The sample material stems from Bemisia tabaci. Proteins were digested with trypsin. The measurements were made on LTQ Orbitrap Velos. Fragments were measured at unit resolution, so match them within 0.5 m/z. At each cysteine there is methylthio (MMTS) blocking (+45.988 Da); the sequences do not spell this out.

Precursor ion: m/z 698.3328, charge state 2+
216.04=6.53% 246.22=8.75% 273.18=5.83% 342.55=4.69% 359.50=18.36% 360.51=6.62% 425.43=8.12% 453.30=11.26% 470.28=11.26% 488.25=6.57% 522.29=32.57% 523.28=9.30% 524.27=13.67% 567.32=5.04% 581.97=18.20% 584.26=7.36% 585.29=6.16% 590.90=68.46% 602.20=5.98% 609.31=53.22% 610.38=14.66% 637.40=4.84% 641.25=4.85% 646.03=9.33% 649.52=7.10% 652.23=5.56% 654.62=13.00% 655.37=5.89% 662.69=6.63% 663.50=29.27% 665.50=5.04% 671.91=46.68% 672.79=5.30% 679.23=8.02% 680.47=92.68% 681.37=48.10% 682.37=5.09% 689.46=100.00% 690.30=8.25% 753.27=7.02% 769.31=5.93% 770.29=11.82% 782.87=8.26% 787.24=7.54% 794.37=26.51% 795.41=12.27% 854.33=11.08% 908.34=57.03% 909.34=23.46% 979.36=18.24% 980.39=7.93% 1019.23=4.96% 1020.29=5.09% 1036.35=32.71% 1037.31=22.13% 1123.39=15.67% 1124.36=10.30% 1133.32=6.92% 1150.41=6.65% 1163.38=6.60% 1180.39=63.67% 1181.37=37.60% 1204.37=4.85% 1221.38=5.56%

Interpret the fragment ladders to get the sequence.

The uncharged mass of the precursor at m/z 698.3328 (2+) is 1394.651 Da.

y-ion ladder, read starting at the C-terminus, from H2O plus a proton (19.018):
y2 246.22: +227.20 = possibly A + R, or K/Q + V, or L/I + N
y4 522.29: +276.07 = possibly E + F, or E + M(+15.99), or L/I + Y
y5 609.31: +87.02 = S
y6 680.47: +71.16 = A
y7 794.37: +113.90 = N
y8 908.34: +113.97 = N
y9 979.36: +71.02 = A
y10 1036.35: +56.99 = G
y11 1123.39: +87.04 = S
y12 1180.39: +57.00 = G
Gap between the last y ion and the whole peptide (MH+): 215.27 = possibly K/Q + S, or N + T

From the N-terminus, the b series, with one proton (1.007) as its origin:
b2 216.04: +215.03 = possibly K/Q + S, or N + T
b3 273.18: +57.14 = G
b ion 488.25: +215.07 = possibly K/Q + S, or N + T
b ion 602.20: +113.95 = N
b ion 787.24: +185.04 = possibly A + N, or G + K/Q
b ion 1150.41: +363.17 = a gap, left open
b ion 1221.38: +70.97 = A
From: last b ion; to: whole peptide (MH+ - H2O); difference: 156.27 = R

What the steps support is <gap 215.03>GSGANNAS<gap 276.07>AR; they leave the rest open.

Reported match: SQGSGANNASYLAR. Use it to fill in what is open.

The gap of 215.03 is SQ, calculated 215.091.
The gap of 276.07 is YL, calculated 276.147.
Whole peptide: calculated 1394.654 Da, measured 1394.651.

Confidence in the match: secure, 99%
Assigned peaks:
| m/z | ion |
|---|---|
| 216.04 | b2 |
| 246.22 | y2 |
| 273.18 | b3 |
| 470.28 | b6-H2O |
| 488.25 | b6 |
| 522.29 | y4 |
| 523.28 | y4 M+1 |
| 584.26 | b7-H2O |
| 590.90 | y12^2 |
| 602.20 | b7 |
| 609.31 | y5 |
| 610.38 | y5 M+1 |
| 654.62 | y13^2 |
| 680.47 | y6 |
| 681.37 | y6 M+1 |
| 689.46 | prec-H2O^2 |
| 769.31 | b9-H2O |
| 770.29 | b9-NH3 |
| 787.24 | b9 |
| 794.37 | y7 |
| 795.41 | y7 M+1 |
| 908.34 | y8 |
| 909.34 | y8 M+1 |
| 979.36 | y9 |
| 980.39 | y9 M+1 |
| 1019.23 | b11-H2O |
| 1020.29 | b11-NH3 |
| 1036.35 | y10 |
| 1123.39 | y11 |
| 1124.36 | y11 M+1 |
| 1133.32 | b12-NH3 |
| 1150.41 | b12 |
| 1163.38 | y12-NH3 |
| 1180.39 | y12 |
| 1181.37 | y12 M+1 |
| 1204.37 | b13-NH3 |
| 1221.38 | b13 |